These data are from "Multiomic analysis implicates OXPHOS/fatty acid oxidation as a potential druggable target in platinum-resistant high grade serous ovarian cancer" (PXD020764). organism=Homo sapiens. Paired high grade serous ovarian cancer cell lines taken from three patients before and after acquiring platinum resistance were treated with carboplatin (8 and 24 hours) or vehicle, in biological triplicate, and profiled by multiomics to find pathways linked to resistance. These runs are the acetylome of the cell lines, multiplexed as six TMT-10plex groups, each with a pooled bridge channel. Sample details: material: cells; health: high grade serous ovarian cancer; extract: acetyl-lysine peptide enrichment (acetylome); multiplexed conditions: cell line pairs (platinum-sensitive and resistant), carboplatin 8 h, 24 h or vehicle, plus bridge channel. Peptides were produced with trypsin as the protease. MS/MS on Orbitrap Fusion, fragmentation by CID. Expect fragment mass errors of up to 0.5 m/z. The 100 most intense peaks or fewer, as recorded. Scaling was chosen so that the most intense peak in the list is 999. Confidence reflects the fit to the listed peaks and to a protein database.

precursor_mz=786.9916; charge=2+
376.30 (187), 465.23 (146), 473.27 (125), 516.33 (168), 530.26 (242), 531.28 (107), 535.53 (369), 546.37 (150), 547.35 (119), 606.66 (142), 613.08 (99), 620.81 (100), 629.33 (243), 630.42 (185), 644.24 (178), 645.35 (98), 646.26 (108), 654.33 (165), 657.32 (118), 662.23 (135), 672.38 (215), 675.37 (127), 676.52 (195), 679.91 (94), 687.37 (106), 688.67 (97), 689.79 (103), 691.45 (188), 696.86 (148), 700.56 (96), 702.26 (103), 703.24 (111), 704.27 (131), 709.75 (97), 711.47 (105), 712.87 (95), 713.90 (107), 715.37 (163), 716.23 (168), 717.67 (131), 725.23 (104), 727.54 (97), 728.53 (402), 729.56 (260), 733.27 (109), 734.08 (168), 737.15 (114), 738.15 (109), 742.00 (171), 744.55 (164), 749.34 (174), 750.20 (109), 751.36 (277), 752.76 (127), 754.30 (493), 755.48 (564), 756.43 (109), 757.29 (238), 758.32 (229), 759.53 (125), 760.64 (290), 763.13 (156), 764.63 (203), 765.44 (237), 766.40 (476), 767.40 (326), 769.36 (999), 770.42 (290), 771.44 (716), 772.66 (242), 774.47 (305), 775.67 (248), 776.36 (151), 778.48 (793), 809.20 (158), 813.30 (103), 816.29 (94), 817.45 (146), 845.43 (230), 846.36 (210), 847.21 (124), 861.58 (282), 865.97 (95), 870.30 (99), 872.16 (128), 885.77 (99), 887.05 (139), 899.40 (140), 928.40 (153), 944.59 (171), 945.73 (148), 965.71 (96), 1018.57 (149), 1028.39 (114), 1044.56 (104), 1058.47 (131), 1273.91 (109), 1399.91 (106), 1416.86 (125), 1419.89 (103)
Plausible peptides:
  (tmt)-ASQLVGIEK(ac)K(tmt), probability 95%
Modified residues: a TMT 6/10/11-plex tag on the N-terminus, acetylation on K9 and a TMT 6/10/11-plex tag on K10
Elemental formula: C65[13C]8H127N15[15N]2O20
Mass error: +2.2 ppm
Matched intensity: 13%
Bond coverage: 6 of 9
From protein: Ubiquitin-conjugating enzyme E2 T (UBE2T, Q9NPD8)
Observed mass: 1571.969 Da
Order taken from the database: A1-Q3, G6-I7
Labelled peaks: y1 376.30 | b3 516.33 | y2 546.37 | b4 629.33 | y3 675.37 | b5-NH3 711.47 | b5 728.53 | y4-NH3 771.44 | y5 845.43 | y6 944.59